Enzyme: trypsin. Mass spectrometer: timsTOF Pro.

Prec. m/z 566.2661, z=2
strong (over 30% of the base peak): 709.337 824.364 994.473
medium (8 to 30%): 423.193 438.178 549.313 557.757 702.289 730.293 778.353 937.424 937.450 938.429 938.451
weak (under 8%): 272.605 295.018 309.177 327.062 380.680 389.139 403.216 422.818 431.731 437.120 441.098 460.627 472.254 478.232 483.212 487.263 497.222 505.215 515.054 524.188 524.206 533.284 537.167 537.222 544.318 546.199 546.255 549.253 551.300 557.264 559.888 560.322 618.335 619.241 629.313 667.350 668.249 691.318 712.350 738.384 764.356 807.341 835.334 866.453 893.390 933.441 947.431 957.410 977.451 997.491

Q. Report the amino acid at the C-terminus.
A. That is arginine (R).

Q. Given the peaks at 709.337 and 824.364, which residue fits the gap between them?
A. A gap of 115.027 fits asparagine (N) with deamidation, residue mass 115.027.

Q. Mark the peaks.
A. y4 (549.31) | y5 +C[+57.0215] (709.34) | y6 +N[+0.9840] (824.36) | y7 +I (937.45) | y8 +G (994.47) | b4 (423.19) | b6 +C[+57.0215]F (730.29) | b8 +IN (957.41) | y6-NH3 (807.34) | y8-NH3 (977.45) | precursor-H2O++ (557.26) | precursor-NH3++ (557.76) | y7 isotope (938.45)

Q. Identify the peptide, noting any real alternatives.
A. HGIN[+0.9840]C[+57.0215]FINR (99%)

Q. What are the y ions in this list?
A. y4, y5, y6, y7 and y8.